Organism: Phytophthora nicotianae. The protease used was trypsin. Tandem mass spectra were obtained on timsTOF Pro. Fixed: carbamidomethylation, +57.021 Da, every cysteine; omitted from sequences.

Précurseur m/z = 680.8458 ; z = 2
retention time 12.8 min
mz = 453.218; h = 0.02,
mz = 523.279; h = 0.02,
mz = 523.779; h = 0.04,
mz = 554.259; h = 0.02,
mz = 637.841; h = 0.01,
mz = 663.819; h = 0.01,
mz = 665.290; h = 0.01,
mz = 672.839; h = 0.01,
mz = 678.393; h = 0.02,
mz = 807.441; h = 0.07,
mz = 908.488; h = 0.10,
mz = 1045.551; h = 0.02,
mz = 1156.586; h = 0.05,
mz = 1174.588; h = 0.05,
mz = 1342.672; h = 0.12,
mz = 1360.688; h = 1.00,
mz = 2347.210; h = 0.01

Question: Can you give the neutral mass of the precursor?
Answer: With 1.00728 as the proton mass, (m/z − 1.00728) × 2 = 1359.677 Da.

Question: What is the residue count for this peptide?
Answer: Peptide length = 11 residues.

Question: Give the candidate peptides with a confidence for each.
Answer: SVEHTEVYQLR - 99%

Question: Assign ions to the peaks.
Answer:
- b4, 453.218
- y8++, 523.279
- b5, 554.259
- b6-H2O, 665.290
- y5, 678.393
- y6, 807.441
- y7, 908.488
- y8, 1045.551
- y9-H2O, 1156.586
- y9, 1174.588
- precursor, 1360.688

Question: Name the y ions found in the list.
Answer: y5, y6, y7, y8 and y9.